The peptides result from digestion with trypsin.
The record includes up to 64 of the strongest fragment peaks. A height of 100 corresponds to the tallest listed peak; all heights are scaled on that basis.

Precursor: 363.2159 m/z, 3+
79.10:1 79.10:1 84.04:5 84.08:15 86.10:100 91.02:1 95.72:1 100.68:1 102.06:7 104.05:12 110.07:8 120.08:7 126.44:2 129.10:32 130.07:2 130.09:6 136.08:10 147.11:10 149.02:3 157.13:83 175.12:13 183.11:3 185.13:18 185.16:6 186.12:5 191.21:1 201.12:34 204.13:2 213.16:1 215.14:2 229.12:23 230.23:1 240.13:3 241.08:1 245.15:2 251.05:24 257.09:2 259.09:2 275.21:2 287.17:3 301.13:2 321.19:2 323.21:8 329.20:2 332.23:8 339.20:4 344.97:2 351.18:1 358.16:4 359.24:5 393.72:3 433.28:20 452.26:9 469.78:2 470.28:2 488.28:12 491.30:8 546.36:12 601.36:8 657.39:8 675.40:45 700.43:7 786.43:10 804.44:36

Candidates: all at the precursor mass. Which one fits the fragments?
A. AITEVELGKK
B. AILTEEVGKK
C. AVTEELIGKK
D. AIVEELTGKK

The peptide is AIVEELTGKK (D).

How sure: confident
Annotation:
86.10  imm(L/I)
157.13  a2+
675.40  y6+
804.44  y7+
201.12  int VE-CO
129.10  y1-H2O+
229.12  int VE
433.28  y4+
185.13  b2+
84.08  imm(K-NH3)
546.36  y5+
147.11  y1+
786.43  y7-H2O+
452.26  y8++
332.23  y3+
657.39  y6-H2O+
102.06  imm(E)
185.16  int IV-CO
130.09  y1-NH3+
84.04  imm(E-H2O)
186.12  int GK
358.16  int VEE
287.17  int TGK
393.72  y7-H2O++
259.09  int EE
329.20  y6-H2O++
275.21  y2+
241.08  int EE-H2O
213.16  int IV